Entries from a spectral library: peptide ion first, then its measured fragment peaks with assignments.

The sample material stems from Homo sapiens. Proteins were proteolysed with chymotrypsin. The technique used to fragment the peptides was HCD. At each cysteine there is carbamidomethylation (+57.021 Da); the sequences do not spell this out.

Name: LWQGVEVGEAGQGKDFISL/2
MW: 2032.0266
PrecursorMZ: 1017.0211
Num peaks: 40
159.092 197 immonium W
178.311 185
178.318 179
201.124 207 y(2)-H2O
219.134 214 y(2)
272.176 359 a(2)
285.156 184 int QGV
300.171 689 b(2)
315.146 258 int WQ
397.173 131
414.199 178 int QGVE
428.230 294 b(3)
485.252 246 b(4)
496.241 154
556.325 196 a(5)
561.305 143
584.321 200 b(5)
695.351 122 b(6)-H2O
713.363 279 b(6)
746.385 289
779.432 324 y(7)
812.430 268 b(7)
817.422 246
837.420 130
890.402 141
964.512 387 y(9)
1003.487 402
1035.549 322 y(10)
1090.518 124
1102.555 160
1164.592 144 y(11)
1203.603 123 y(12)-H2O
1221.614 999 y(12)
1231.599 175
1320.682 473 y(13)
1387.688 122
1431.715 142 y(14)-H2O
1449.724 560 y(14)
1605.814 465 y(16)
1716.853 133 y(17)-NH3
P(correct): 99%

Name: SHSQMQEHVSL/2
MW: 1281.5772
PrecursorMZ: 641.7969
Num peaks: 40
182.082 102
197.104 134 a(2)
208.072 144
219.135 89 y(2)
225.099 979 b(2)
229.119 206
237.135 71 int HV
239.103 210
294.121 76 b(3)-H2O
312.131 130 b(3)
316.152 107
326.136 114
329.110 81
347.121 68
385.173 131
395.158 70
413.168 130
439.684 75
455.263 116 y(4)
460.200 109
469.203 450
474.195 233 b(8)-H2O++
483.200 999 b(8)++
518.737 142
523.729 82 b(9)-H2O++
532.735 297 b(9)++
567.245 135 b(10)-H2O++
576.251 195 b(10)++
598.282 82 y(10)++
632.793 145 parent-H2O++
699.290 87 b(6)
713.306 72
741.301 210
810.323 69 b(7)-H2O
828.333 354 b(7)
840.370 256
843.406 69 y(7)
927.402 99
965.392 155 b(8)
1058.497 374 y(9)
P(correct): 99%

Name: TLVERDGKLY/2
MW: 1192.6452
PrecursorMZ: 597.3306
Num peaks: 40
129.103 117
136.076 81 immonium Y
166.087 49
182.082 171 y(1)
185.165 218 int LV-CO
187.145 999 a(2)
213.160 65 int LV
215.140 542 b(2)
295.166 274 y(2)
314.208 50 b(3)
399.729 69
416.260 57
450.253 122 b(8)++
490.266 164 y(8)++
492.797 275
497.790 451 b(9)-H2O++
506.795 992 b(9)++
515.800 74
522.789 97
546.808 96 y(9)++
571.316 272
574.329 53
586.296 156
588.326 101 parent-H2O++
633.301 79
650.328 52
685.365 471
699.381 51
714.380 147 b(6)
751.412 88 y(6)
771.402 66 b(7)
788.429 166
789.366 51
798.449 210
880.455 298 y(7)
899.497 841 b(8)
947.517 56
979.523 829 y(8)
1012.581 74 b(9)
1044.571 60
P(correct): 99%

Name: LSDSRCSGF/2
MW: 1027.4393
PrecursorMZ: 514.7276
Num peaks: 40
101.706 22
120.081 118 immonium F
125.108 27
155.118 41
166.087 178 y(1)
173.129 277 a(2)
177.103 27
178.314 15
183.113 16 b(2)-H2O
201.124 189 b(2)
203.067 14 int SD
223.108 92 y(2)
253.076 30
298.141 25 b(3)-H2O
458.187 19 y(8)++
470.172 21 y(4)
491.726 32
548.226 26
559.285 31 b(5)
606.232 22
626.273 50 y(5)
663.253 38
691.321 17 a(6)
693.264 21
713.305 492 y(6)
719.316 27 b(6)
732.274 16
750.285 63
778.353 42 a(7)
788.337 16 b(7)-H2O
806.348 73 b(7)
810.322 30 y(7)-H2O
811.313 15 y(7)-NH3
828.332 791 y(7)
835.375 29 a(8)
863.370 150 b(8)
881.381 17
897.354 95 y(8)-H2O
915.365 999 y(8)
925.349 69
P(correct): 99%